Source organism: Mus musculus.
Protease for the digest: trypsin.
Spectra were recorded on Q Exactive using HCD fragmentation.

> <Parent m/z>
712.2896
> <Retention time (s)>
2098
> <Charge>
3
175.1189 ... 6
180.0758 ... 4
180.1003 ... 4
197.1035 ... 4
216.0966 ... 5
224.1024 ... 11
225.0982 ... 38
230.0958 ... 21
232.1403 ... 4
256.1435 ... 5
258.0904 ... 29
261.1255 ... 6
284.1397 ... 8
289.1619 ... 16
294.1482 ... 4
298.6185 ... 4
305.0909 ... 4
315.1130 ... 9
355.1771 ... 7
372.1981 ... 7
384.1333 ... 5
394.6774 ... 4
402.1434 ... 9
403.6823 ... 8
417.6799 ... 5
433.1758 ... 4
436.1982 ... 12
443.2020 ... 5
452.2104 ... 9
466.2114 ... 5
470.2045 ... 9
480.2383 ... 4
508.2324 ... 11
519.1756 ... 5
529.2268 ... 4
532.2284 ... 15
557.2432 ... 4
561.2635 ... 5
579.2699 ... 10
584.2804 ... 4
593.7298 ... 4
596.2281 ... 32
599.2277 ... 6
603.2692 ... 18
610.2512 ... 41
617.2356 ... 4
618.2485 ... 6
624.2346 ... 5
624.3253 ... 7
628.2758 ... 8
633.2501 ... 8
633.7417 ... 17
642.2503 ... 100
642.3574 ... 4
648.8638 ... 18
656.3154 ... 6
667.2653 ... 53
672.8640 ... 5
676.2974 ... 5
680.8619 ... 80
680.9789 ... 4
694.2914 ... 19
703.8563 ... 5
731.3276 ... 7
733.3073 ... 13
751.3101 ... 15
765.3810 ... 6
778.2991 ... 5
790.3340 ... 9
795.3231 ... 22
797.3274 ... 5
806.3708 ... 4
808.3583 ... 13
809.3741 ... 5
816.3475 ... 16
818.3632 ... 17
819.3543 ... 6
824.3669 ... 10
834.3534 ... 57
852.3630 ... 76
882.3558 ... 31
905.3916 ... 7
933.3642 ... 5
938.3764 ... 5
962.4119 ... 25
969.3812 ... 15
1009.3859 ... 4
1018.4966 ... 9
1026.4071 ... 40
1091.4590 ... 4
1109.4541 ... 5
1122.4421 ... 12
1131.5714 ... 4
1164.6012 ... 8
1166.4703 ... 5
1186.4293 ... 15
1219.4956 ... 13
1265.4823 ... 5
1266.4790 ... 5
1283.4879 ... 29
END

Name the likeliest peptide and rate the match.
HSPWADGTPC[+57.0215]GSSQAC[+57.0215]M[+15.9949]GGR
Confidence: very high, 99%

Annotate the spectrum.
{"175.1189": "y1", "197.1035": "a2", "216.0966": "internal SQ", "225.0982": "b2", "230.0958": "internal PC[+57.0215]-CO", "232.1403": "y2", "256.1435": "internal PW-CO", "258.0904": "internal PC[+57.0215]", "284.1397": "internal PW", "289.1619": "y3", "298.6185": "y5²⁺", "305.0909": "internal C[+57.0215]GS", "315.1130": "internal PC[+57.0215]G", "355.1771": "internal PWA", "372.1981": "y4-CH4SO", "402.1434": "internal PC[+57.0215]GS", "417.6799": "b8-H2O²⁺", "436.1982": "y4", "466.2114": "b9-H2O²⁺", "470.2045": "internal PWAD", "480.2383": "a4", "508.2324": "b4", "532.2284": "y5-CH4SO", "561.2635": "b5-H2O", "579.2699": "b5", "593.7298": "y11²⁺", "596.2281": "y5", "603.2692": "y6-CH4SO", "610.2512": "y12-CH4SO²⁺", "617.2356": "internal PC[+57.0215]GSSQ", "618.2485": "b12-H2O²⁺", "628.2758": "internal PWADGT", "633.2501": "y12-H2O²⁺", "633.7417": "y12-NH3²⁺", "642.2503": "y12²⁺", "667.2653": "y6", "694.2914": "b6", "731.3276": "y7-CH4SO", "733.3073": "b7-H2O", "751.3101": "b7", "778.2991": "y7-NH3", "795.3231": "y7", "818.3632": "y8-CH4SO", "824.3669": "a8", "834.3534": "b8-H2O", "852.3630": "b8", "882.3558": "y8", "905.3916": "y9-CH4SO", "962.4119": "y10-CH4SO", "969.3812": "y9", "1009.3859": "y10-NH3", "1026.4071": "y10", "1109.4541": "b10", "1122.4421": "y11-CH4SO", "1166.4703": "b11", "1186.4293": "y11", "1219.4956": "y12-CH4SO", "1265.4823": "y12-H2O", "1266.4790": "y12-NH3", "1283.4879": "y12"}

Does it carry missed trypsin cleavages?
Missed cleavages: none.

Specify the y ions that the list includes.
y1, y2, y3, y4, y5, y6, y7, y8, y9, y10, y11 and y12.

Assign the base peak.
The identity of the m/z 642.2503 peak is y12²⁺: the last 12 residues (PCGSSQACMGGR), charge 2+.

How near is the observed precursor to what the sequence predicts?
Theoretical m/z = 712.2878, thus error = +2.6 ppm.